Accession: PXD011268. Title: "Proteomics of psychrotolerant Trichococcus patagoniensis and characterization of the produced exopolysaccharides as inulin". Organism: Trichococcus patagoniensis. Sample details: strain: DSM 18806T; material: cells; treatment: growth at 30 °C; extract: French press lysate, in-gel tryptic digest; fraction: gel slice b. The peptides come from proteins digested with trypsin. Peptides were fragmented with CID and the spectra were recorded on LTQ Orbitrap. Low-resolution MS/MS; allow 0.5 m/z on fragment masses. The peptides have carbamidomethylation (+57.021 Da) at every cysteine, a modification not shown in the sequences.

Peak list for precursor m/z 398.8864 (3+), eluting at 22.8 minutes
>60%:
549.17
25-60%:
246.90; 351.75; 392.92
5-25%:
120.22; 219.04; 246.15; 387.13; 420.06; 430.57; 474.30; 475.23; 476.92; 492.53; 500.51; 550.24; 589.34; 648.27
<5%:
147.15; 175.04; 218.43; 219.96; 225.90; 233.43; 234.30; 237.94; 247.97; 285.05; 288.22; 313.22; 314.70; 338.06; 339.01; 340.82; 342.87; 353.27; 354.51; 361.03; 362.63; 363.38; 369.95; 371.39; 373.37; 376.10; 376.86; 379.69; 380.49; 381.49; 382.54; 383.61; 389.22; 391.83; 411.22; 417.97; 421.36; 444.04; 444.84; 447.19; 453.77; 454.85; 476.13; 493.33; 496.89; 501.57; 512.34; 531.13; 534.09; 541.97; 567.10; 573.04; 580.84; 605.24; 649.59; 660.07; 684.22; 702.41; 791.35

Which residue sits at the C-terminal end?
Arginine, R.

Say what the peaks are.
  387.13 y3 +VLR
  474.30 y4 +S
  351.75 y6^2 +PM
  420.06 y7^2 +H
  476.92 y8^2 +L
  475.23 b4-H2O
  392.92 prec-H2O^3

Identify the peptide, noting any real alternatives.
QNLHPMSVLR (0.99)